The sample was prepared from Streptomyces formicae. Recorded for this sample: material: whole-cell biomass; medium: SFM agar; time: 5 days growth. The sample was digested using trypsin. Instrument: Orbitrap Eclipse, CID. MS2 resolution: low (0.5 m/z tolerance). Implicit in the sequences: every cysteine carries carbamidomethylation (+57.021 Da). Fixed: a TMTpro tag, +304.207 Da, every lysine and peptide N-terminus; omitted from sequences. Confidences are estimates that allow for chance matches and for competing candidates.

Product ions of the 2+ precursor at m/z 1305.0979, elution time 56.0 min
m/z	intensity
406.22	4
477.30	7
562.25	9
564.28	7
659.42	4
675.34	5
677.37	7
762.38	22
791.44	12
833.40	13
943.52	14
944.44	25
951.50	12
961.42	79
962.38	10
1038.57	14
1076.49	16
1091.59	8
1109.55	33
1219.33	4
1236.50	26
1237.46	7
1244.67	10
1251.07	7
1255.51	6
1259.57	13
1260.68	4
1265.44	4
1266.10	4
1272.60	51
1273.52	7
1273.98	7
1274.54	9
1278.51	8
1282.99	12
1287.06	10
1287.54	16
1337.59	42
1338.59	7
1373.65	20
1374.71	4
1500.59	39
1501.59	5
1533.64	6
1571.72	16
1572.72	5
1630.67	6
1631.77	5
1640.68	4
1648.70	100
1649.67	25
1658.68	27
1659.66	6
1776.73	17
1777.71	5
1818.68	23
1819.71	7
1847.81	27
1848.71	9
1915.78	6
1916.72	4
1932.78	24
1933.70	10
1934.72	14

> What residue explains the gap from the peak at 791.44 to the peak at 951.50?
Measured gap 160.06 versus residue mass 160.03: a match to cysteine (C) with carbamidomethylation.

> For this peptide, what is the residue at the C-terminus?
R = arginine.

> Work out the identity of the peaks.
562.25 is y5; 675.34 is y6; 762.38 is y7; 833.40 is y8; 961.42 is y9; 1076.49 is y10; 1236.50 is y11; 1337.59 is y12; 1500.59 is y13; 1571.72 is y14; 1658.68 is y15; 1818.68 is y16; 1932.78 is y17; 406.22 is b1; 477.30 is b2; 564.28 is b3; 677.37 is b4; 791.44 is b5; 951.50 is b6; 1038.57 is b7; 1109.55 is b8; 1272.60 is b9; 1373.65 is b10; 1533.64 is b11; 1648.70 is b12; 1776.73 is b13; 1847.81 is b14; 1934.72 is b15; 943.52 is y9-H2O; 944.44 is y9-NH3; 1640.68 is y15-H2O; 1915.78 is y17-NH3; 659.42 is b4-H2O; 1091.59 is b8-H2O; 1255.51 is b9-NH3; 1630.67 is b12-H2O; 1244.67 is a9; 962.38 is y9 13C; 1237.46 is y11 13C; 1273.52 is b9 13C; 1338.59 is y12 13C; 1374.71 is b10 13C; 1501.59 is y13 13C; 1572.72 is y14 13C; 1649.67 is b12 13C; 1659.66 is y15 13C; 1777.71 is b13 13C; 1819.71 is y16 13C; 1848.71 is b14 13C; 1916.72 is y17-NH3 13C; 1933.70 is y17 13C

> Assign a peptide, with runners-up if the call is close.
TASLNCSAYTCDQASLNTDGR
How sure: almost certain, 99%